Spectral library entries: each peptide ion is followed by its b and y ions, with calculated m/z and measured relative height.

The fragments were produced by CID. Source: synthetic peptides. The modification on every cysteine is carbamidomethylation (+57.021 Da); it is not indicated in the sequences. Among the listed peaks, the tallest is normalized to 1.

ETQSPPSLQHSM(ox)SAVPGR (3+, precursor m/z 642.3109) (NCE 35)
BEGIN PEAKS
m/z 329.1932 intensiteit 0.02 "y3"
m/z 359.1561 intensiteit 0.01 "b3"
m/z 410.7027 intensiteit 0.07 "y8^2"
m/z 428.2616 intensiteit 0.13 "y4"
m/z 446.1881 intensiteit 0.04 "b4"
m/z 479.2322 intensiteit 0.02 "y9^2"
m/z 543.2409 intensiteit 0.05 "b5"
m/z 586.3307 intensiteit 0.01 "y6"
m/z 599.8035 intensiteit 0.03 "y11^2"
m/z 691.8459 intensiteit 0.14 "y13^2"
m/z 740.3723 intensiteit 1.00 "y14^2"
m/z 783.8883 intensiteit 0.29 "y15^2"
m/z 847.9176 intensiteit 0.02 "y16^2"
END PEAKS

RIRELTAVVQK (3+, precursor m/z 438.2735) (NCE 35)
BEGIN PEAKS
m/z 147.1128 intensiteit 0.08 "y1"
m/z 213.6504 intensiteit 0.03 "b3^2"
m/z 275.1714 intensiteit 0.03 "y2"
m/z 278.1717 intensiteit 0.03 "b4^2"
m/z 374.2398 intensiteit 0.05 "y3"
m/z 385.2376 intensiteit 0.01 "b6^2"
m/z 420.7561 intensiteit 0.13 "b7^2"
m/z 426.2935 intensiteit 0.17 "b3"
m/z 470.2903 intensiteit 0.60 "b8^2"
m/z 473.3082 intensiteit 0.01 "y4"
m/z 519.8246 intensiteit 1.00 "b9^2"
m/z 522.3140 intensiteit 0.03 "y9^2"
m/z 544.3453 intensiteit 0.04 "y5"
m/z 555.3362 intensiteit 0.01 "b4"
m/z 578.8561 intensiteit 0.04 "y10^2"
m/z 583.8538 intensiteit 0.95 "b10^2"
m/z 645.3930 intensiteit 0.01 "y6"
END PEAKS

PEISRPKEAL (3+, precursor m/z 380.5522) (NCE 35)
BEGIN PEAKS
m/z 132.1019 intensiteit 0.21 "y1"
m/z 203.1390 intensiteit 0.09 "y2"
m/z 227.1026 intensiteit 0.23 "b2"
m/z 279.1683 intensiteit 0.03 "y5^2"
m/z 292.1635 intensiteit 0.21 "b5^2"
m/z 332.1816 intensiteit 0.05 "y3"
m/z 340.1867 intensiteit 0.06 "b3"
m/z 357.2189 intensiteit 0.05 "y6^2"
m/z 400.7349 intensiteit 0.13 "y7^2"
m/z 404.7374 intensiteit 0.03 "b7^2"
m/z 427.2187 intensiteit 0.02 "b4"
m/z 457.2769 intensiteit 1.00 "y8^2"
m/z 460.2766 intensiteit 0.08 "y4"
m/z 469.2587 intensiteit 0.05 "b8^2"
m/z 504.7773 intensiteit 0.74 "b9^2"
m/z 521.7982 intensiteit 0.69 "y9^2"
m/z 557.3293 intensiteit 0.03 "y5"
m/z 583.3198 intensiteit 0.03 "b5"
m/z 713.4304 intensiteit 0.01 "y6"
END PEAKS

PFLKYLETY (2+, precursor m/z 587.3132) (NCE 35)
BEGIN PEAKS
m/z 182.0812 intensiteit 0.29 "y1"
m/z 243.6574 intensiteit 0.04 "b4^2"
m/z 245.1284 intensiteit 0.54 "b2"
m/z 283.1288 intensiteit 0.62 "y2"
m/z 358.2125 intensiteit 0.28 "b3"
m/z 412.1714 intensiteit 0.11 "y3"
m/z 446.2524 intensiteit 0.06 "b7^2"
m/z 486.3075 intensiteit 0.18 "b4"
m/z 496.7762 intensiteit 0.94 "b8^2"
m/z 525.2555 intensiteit 0.04 "y4"
m/z 649.3708 intensiteit 0.13 "b5"
m/z 688.3188 intensiteit 0.12 "y5"
m/z 762.4549 intensiteit 0.59 "b6"
m/z 816.4138 intensiteit 0.38 "y6"
m/z 891.4974 intensiteit 0.91 "b7"
m/z 929.4979 intensiteit 1.00 "y7"
m/z 992.5452 intensiteit 0.51 "b8"
m/z 1076.5663 intensiteit 0.22 "y8"
END PEAKS

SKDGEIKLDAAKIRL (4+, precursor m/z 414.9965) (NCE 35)
BEGIN PEAKS
m/z 216.1343 intensiteit 0.04 "b2"
m/z 265.1947 intensiteit 0.04 "y4^2"
m/z 288.2030 intensiteit 0.02 "y2"
m/z 300.7132 intensiteit 0.03 "y5^2"
m/z 331.1612 intensiteit 0.03 "b3"
m/z 336.2318 intensiteit 0.33 "y6^2"
m/z 343.2256 intensiteit 0.07 "y9^3"
m/z 380.9203 intensiteit 1.00 "y10^3"
m/z 393.7452 intensiteit 0.06 "y7^2"
m/z 401.2871 intensiteit 0.13 "y3"
m/z 442.9417 intensiteit 0.20 "y12^3"
m/z 450.2873 intensiteit 0.16 "y8^2"
m/z 481.2840 intensiteit 0.80 "y13^3"
m/z 493.7613 intensiteit 0.14 "b9^2"
m/z 509.2947 intensiteit 0.02 "b14^3"
m/z 514.3348 intensiteit 0.18 "y9^2"
m/z 517.2253 intensiteit 0.14 "b5"
m/z 523.9823 intensiteit 0.08 "y14^3"
m/z 529.3820 intensiteit 0.29 "y4"
m/z 564.7984 intensiteit 0.01 "b11^2"
m/z 570.8768 intensiteit 0.05 "y10^2"
m/z 630.3093 intensiteit 0.03 "b6"
END PEAKS

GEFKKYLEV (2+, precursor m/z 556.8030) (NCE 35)
BEGIN PEAKS
m/z 187.0713 intensiteit 0.07 "b2"
m/z 231.6210 intensiteit 0.01 "b4^2"
m/z 247.1288 intensiteit 0.03 "y2"
m/z 334.1397 intensiteit 0.03 "b3"
m/z 360.2129 intensiteit 0.02 "y3"
m/z 390.2367 intensiteit 0.01 "y6^2"
m/z 433.7422 intensiteit 0.03 "b7^2"
m/z 462.2347 intensiteit 0.02 "b4"
m/z 463.7709 intensiteit 1.00 "y7^2"
m/z 498.2635 intensiteit 0.29 "b8^2"
m/z 523.2762 intensiteit 0.02 "y4"
m/z 590.3297 intensiteit 0.04 "b5"
m/z 651.3712 intensiteit 0.16 "y5"
m/z 753.3930 intensiteit 0.08 "b6"
m/z 779.4662 intensiteit 0.13 "y6"
m/z 866.4771 intensiteit 0.19 "b7"
m/z 926.5346 intensiteit 0.10 "y7"
m/z 995.5197 intensiteit 0.04 "b8"
END PEAKS

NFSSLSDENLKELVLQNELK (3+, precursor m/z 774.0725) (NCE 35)
BEGIN PEAKS
m/z 260.1969 intensiteit 0.02 "y2"
m/z 262.1186 intensiteit 0.08 "b2"
m/z 349.1506 intensiteit 0.02 "b3"
m/z 389.2395 intensiteit 0.01 "y3"
m/z 436.1827 intensiteit 0.02 "b4"
m/z 478.7924 intensiteit 0.01 "y8^2"
m/z 503.2824 intensiteit 0.07 "y4"
m/z 543.3137 intensiteit 0.04 "y9^2"
m/z 549.2667 intensiteit 0.02 "b5"
m/z 607.3611 intensiteit 0.03 "y10^2"
m/z 618.2988 intensiteit 0.02 "b11^2"
m/z 631.3409 intensiteit 0.12 "y5"
m/z 636.2988 intensiteit 0.02 "b6"
m/z 663.9032 intensiteit 0.03 "y11^2"
m/z 682.8201 intensiteit 0.11 "b12^2"
m/z 720.9247 intensiteit 0.03 "y12^2"
m/z 739.3621 intensiteit 0.14 "b13^2"
m/z 744.4250 intensiteit 0.28 "y6"
m/z 751.3257 intensiteit 0.04 "b7"
m/z 785.4460 intensiteit 0.02 "y13^2"
m/z 788.8963 intensiteit 0.15 "b14^2"
m/z 843.4935 intensiteit 0.18 "y7"
m/z 845.4384 intensiteit 0.10 "b15^2"
m/z 880.3683 intensiteit 0.02 "b8"
m/z 886.4755 intensiteit 0.11 "y15^2"
m/z 909.4677 intensiteit 0.08 "b16^2"
m/z 943.0175 intensiteit 0.12 "y16^2"
m/z 956.5775 intensiteit 0.03 "y8"
m/z 966.4891 intensiteit 0.03 "b17^2"
m/z 986.5335 intensiteit 0.39 "y17^2"
m/z 994.4113 intensiteit 0.01 "b9"
m/z 1030.0496 intensiteit 1.00 "y18^2"
m/z 1031.0104 intensiteit 0.44 "b18^2"
m/z 1085.6201 intensiteit 0.02 "y9"
m/z 1087.5524 intensiteit 0.12 "b19^2"
m/z 1103.5837 intensiteit 0.03 "y19^2"
m/z 1107.4952 intensiteit 0.03 "b10"
m/z 1235.5902 intensiteit 0.01 "b11"
m/z 1364.6328 intensiteit 0.02 "b12"
m/z 1569.8846 intensiteit 0.01 "y13"
m/z 1576.7853 intensiteit 0.01 "b14"
END PEAKS

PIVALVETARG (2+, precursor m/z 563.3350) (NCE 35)
BEGIN PEAKS
m/z 211.1441 intensiteit 0.20 "b2"
m/z 232.1404 intensiteit 0.05 "y2"
m/z 303.1775 intensiteit 0.08 "y3"
m/z 310.2125 intensiteit 0.21 "b3"
m/z 373.2138 intensiteit 0.01 "y7^2"
m/z 381.2496 intensiteit 0.23 "b4"
m/z 404.2252 intensiteit 0.18 "y4"
m/z 408.7323 intensiteit 0.01 "y8^2"
m/z 458.2665 intensiteit 0.02 "y9^2"
m/z 494.3337 intensiteit 0.37 "b5"
m/z 514.8086 intensiteit 0.05 "y10^2"
m/z 525.8190 intensiteit 1.00 "b10^2"
m/z 533.2678 intensiteit 0.49 "y5"
m/z 593.4021 intensiteit 0.29 "b6"
m/z 632.3362 intensiteit 0.61 "y6"
m/z 722.4447 intensiteit 0.13 "b7"
m/z 745.4203 intensiteit 0.32 "y7"
m/z 816.4574 intensiteit 0.42 "y8"
m/z 823.4924 intensiteit 0.05 "b8"
m/z 894.5295 intensiteit 0.03 "b9"
m/z 915.5258 intensiteit 0.75 "y9"
m/z 1028.6099 intensiteit 0.02 "y10"
END PEAKS

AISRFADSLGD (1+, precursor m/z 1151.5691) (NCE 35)
BEGIN PEAKS
m/z 428.2616 intensiteit 0.02 "b4"
m/z 646.3671 intensiteit 0.03 "b6"
m/z 761.3940 intensiteit 1.00 "b7"
m/z 848.4261 intensiteit 0.03 "b8"
m/z 880.4159 intensiteit 0.01 "y8"
m/z 961.5101 intensiteit 0.03 "b9"
m/z 967.4479 intensiteit 0.02 "y9"
m/z 1018.5316 intensiteit 0.12 "b10"
END PEAKS

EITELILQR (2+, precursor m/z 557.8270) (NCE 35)
BEGIN PEAKS
m/z 175.1190 intensiteit 0.10 "y1"
m/z 243.1339 intensiteit 0.06 "b2"
m/z 303.1775 intensiteit 0.29 "y2"
m/z 344.1816 intensiteit 0.08 "b3"
m/z 416.2616 intensiteit 1.00 "y3"
m/z 436.7636 intensiteit 0.29 "y7^2"
m/z 473.2242 intensiteit 0.10 "b4"
m/z 493.3057 intensiteit 0.02 "y8^2"
m/z 529.3456 intensiteit 0.67 "y4"
m/z 586.3083 intensiteit 0.12 "b5"
m/z 642.4297 intensiteit 0.31 "y5"
m/z 699.3923 intensiteit 0.19 "b6"
m/z 771.4723 intensiteit 0.10 "y6"
m/z 812.4764 intensiteit 0.13 "b7"
m/z 872.5200 intensiteit 0.29 "y7"
m/z 940.5350 intensiteit 0.06 "b8"
END PEAKS

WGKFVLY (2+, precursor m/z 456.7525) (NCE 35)
BEGIN PEAKS
m/z 182.0812 intensiteit 0.61 "y1"
m/z 295.1652 intensiteit 0.17 "y2"
m/z 366.2156 intensiteit 0.17 "b6^2"
m/z 618.3398 intensiteit 0.22 "b5"
m/z 669.3970 intensiteit 0.04 "y5"
m/z 726.4185 intensiteit 0.13 "y6"
m/z 731.4239 intensiteit 1.00 "b6"
END PEAKS

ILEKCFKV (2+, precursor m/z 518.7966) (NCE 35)
BEGIN PEAKS
m/z 227.1754 intensiteit 0.10 "b2"
m/z 242.6601 intensiteit 0.02 "b4^2"
m/z 246.1812 intensiteit 0.03 "y2"
m/z 341.1913 intensiteit 0.16 "y5^2"
m/z 356.2180 intensiteit 0.03 "b3"
m/z 393.2496 intensiteit 0.01 "y3"
m/z 396.2097 intensiteit 0.07 "b6^2"
m/z 405.7126 intensiteit 0.10 "y6^2"
m/z 460.2571 intensiteit 1.00 "b7^2"
m/z 462.2546 intensiteit 0.30 "y7^2"
m/z 484.3130 intensiteit 0.02 "b4"
m/z 553.2803 intensiteit 0.04 "y4"
m/z 681.3752 intensiteit 0.04 "y5"
m/z 791.4120 intensiteit 0.13 "b6"
m/z 810.4178 intensiteit 0.20 "y6"
m/z 919.5070 intensiteit 0.13 "b7"
m/z 923.5019 intensiteit 0.02 "y7"
END PEAKS

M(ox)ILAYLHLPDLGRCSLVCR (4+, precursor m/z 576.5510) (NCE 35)
BEGIN PEAKS
m/z 261.1267 intensiteit 0.05 "b2"
m/z 374.2108 intensiteit 0.06 "b3"
m/z 397.6860 intensiteit 0.05 "y6^2"
m/z 429.7307 intensiteit 0.09 "b7^2"
m/z 444.8885 intensiteit 0.05 "y11^3"
m/z 482.5833 intensiteit 0.02 "y12^3"
m/z 486.2728 intensiteit 0.07 "b8^2"
m/z 504.2473 intensiteit 0.02 "y8^2"
m/z 528.2695 intensiteit 0.05 "y13^3"
m/z 547.3021 intensiteit 0.01 "y4"
m/z 557.2899 intensiteit 0.05 "b14^3"
m/z 560.7893 intensiteit 0.90 "y9^2"
m/z 565.9642 intensiteit 0.08 "y14^3"
m/z 592.3126 intensiteit 0.03 "b10^2"
m/z 608.3112 intensiteit 0.01 "b5"
m/z 618.3028 intensiteit 0.01 "y10^2"
m/z 620.3187 intensiteit 0.14 "y15^3"
m/z 643.9977 intensiteit 0.13 "y16^3"
m/z 657.0181 intensiteit 0.02 "b17^3"
m/z 666.8292 intensiteit 0.25 "y11^2"
m/z 681.6924 intensiteit 1.00 "y17^3"
m/z 719.3871 intensiteit 0.07 "y18^3"
m/z 721.3953 intensiteit 0.02 "b6"
m/z 723.3712 intensiteit 0.11 "y12^2"
m/z 791.9007 intensiteit 0.05 "y13^2"
m/z 858.4542 intensiteit 0.02 "b7"
END PEAKS